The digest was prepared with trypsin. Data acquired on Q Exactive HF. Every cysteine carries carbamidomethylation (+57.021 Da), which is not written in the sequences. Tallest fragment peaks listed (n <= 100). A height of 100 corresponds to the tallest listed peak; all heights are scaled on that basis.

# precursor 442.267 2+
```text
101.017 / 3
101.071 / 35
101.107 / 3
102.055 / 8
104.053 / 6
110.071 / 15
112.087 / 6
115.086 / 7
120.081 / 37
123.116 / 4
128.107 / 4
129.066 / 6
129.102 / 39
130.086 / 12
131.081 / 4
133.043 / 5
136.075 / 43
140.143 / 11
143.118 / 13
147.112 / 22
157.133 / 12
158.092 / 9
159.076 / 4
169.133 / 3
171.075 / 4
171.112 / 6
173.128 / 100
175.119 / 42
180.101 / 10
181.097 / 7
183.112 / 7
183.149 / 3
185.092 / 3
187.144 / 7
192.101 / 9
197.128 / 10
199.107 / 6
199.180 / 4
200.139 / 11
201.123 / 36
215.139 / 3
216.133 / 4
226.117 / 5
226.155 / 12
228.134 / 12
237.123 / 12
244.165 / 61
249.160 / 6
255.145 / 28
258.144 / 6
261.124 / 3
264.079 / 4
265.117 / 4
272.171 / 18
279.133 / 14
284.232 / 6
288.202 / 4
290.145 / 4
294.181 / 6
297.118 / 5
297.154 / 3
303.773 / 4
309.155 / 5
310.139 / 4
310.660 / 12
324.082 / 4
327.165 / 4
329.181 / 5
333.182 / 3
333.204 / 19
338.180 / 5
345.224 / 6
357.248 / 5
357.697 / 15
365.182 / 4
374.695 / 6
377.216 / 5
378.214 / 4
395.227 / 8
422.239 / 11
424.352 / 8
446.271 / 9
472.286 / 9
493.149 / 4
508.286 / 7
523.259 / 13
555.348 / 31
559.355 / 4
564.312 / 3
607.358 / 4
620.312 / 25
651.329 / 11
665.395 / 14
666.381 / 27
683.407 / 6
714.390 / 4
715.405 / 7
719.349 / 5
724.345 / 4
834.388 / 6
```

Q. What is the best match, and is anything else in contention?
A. TVQPTIPK [99%]

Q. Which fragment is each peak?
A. 101.071 is imm Q, 101.107 is imm K, 129.102 is y1-H2O, 130.086 is y1-NH3, 147.112 is y1, 173.128 is a2, 183.112 is b2-H2O, 201.123 is b2, 226.155 is y2-H2O, 244.165 is y2, 309.155 is internal QPT-H2O, 327.165 is internal QPT, 329.181 is b3, 333.204 is y6-H2O++, 357.248 is y3, 555.348 is y5, 665.395 is y6-H2O, 666.381 is y6-NH3, 683.407 is y6